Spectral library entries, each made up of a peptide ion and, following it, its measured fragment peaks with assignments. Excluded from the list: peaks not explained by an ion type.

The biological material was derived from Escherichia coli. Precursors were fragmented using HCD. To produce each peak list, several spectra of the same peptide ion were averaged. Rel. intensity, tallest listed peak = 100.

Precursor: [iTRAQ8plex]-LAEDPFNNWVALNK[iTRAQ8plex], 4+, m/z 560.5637
102.0560	61	immonium E
159.0928	100	immonium W
305.2112	42	intact tag
316.1175	5	internal AED
359.1721	7	internal PFN
390.3036	6	a1
415.1716	4	internal NNW
418.2956	64	b1
451.3198	87	y1
473.2201	5	internal PFNN
489.3318	40	b2
548.3353	17	y2-NH3
565.3623	77	y2
618.3766	18	b3
678.4474	21	y3
733.4050	51	b4
749.4849	33	y4
1205.6096	5	b8
Probability correct: 99%

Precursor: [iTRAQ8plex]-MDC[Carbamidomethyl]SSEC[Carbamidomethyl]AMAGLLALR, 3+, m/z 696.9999
101.0721	8	internal AG-CO
102.0561	40	immonium E
104.0540	53	immonium M
129.0670	14	internal AG
133.0442	71	immonium C(cam)
157.1347	8	internal LA-CO
158.0936	12	y1-NH3
171.1141	5	internal GL
175.0918	13	internal AM-CO
175.1204	64	y1
185.1302	12	internal LA
199.0729	27	internal SE-H2O
203.0863	12	internal AM
204.0819	12	internal C[Carbamidomethyl]A-CO
217.0835	10	internal SE
232.0772	12	internal C[Carbamidomethyl]A
242.1518	10	internal AGL
260.1085	8	internal MAG
271.1781	14	y2-NH3
284.1993	11	internal GLL
288.2050	13	y2
305.2118	23	intact tag
342.2165	10	y3-NH3
355.2376	11	internal AGLL
359.2427	26	y3
363.1184	6	internal C[Carbamidomethyl]AM
436.2540	48	b1
472.3285	32	y4
551.2817	52	b2
585.4140	15	y5
642.4356	100	y6
711.3127	22	b3
713.4730	93	y7
780.3336	13	b4-H2O
798.3466	32	b4
844.5148	54	y8
857.3832	5	a5
867.3674	18	b5-H2O
885.3773	20	b5
915.5528	32	y9
986.4211	6	a6
996.4088	7	b6-H2O
1014.4235	34	b6
1075.5830	19	y10
1174.4554	12	b7
1245.4949	18	b8
Probability correct: 99%

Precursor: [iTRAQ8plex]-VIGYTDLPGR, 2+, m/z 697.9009
136.0766	17	immonium Y
155.0822	6	internal PG
158.0928	10	y1-NH3
171.1136	4	internal IG
175.1201	32	y1
232.1415	3	y2
305.2106	29	intact tag
312.1681	35	y3-NH3
329.1946	32	y3
376.2854	18	a1
404.2803	100	b1
425.2532	6	y4-NH3
437.1695	3	internal GYTD
442.2799	100	y4
517.3657	17	b2
557.3087	5	y5
574.3866	25	b3
658.3559	6	y6
737.4518	4	b4
838.5003	2	b5
878.4420	32	y8
953.5293	21	b6
991.5267	51	y9
1066.6044	5	b7
Probability correct: 99%

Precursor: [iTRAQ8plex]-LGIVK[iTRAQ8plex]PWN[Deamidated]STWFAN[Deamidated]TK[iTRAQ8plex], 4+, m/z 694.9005
159.0932	100	immonium W
305.2122	56	intact tag
418.2979	31	b1
434.2541	12	y5-H2O^2
451.3196	94	y1
475.3203	17	b2
552.3703	31	y2
560.3917	54	b5^2
588.4068	14	b3
667.3948	31	y3
668.4062	9	y3+i
690.4130	41	precursor-H2O^4
738.4358	27	y4
759.4777	24	b8^2
844.5061	12	b10-H2O^2
853.5185	11	b10^2
Probability correct: 99%